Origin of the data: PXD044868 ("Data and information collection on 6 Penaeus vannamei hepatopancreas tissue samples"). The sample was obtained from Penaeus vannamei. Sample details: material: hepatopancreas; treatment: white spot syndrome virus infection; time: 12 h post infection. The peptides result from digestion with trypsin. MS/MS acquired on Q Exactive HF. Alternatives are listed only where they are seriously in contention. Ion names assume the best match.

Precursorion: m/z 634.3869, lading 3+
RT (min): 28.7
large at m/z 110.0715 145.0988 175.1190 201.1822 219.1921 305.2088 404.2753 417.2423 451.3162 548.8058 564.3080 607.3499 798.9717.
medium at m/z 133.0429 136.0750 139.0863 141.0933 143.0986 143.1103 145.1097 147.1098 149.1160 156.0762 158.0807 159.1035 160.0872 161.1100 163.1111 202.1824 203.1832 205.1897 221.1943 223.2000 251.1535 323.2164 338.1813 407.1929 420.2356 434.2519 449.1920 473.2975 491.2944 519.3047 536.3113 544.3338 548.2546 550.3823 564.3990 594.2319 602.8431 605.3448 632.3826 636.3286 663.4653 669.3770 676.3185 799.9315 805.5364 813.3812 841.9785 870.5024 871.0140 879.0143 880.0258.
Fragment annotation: 451.3162 (y1 +K[iTRAQ8plex]) | 564.3990 (y2 +L) | 805.5364 (y4 +LQ) | 434.2519 (b1 +[iTRAQ8plex]-E) | 491.2944 (b3++ +K[iTRAQ8plex]D) | 548.8058 (b4++ +D) | 605.3448 (b5++ +L) | 669.3770 (b6++ +Q) | 305.2088 (intact tag)
Shortlist:
1. [iTRAQ8plex]-EK[iTRAQ8plex]DDLQLK[iTRAQ8plex], probability 0.99
Mods: an iTRAQ 8-plex tag on the N-terminus, an iTRAQ 8-plex tag on K2 and an iTRAQ 8-plex tag on K8 | Calculated monoisotopic mass: 1900.1398 Da | Error: -0.5 ppm | Intensity explained: 18% | Backbone bonds with an ion: 6 of 7 | Taxon: Penaeus vannamei | Precursor neutral mass: 1900.139 Da | Order not shown by the fragments: K2-D3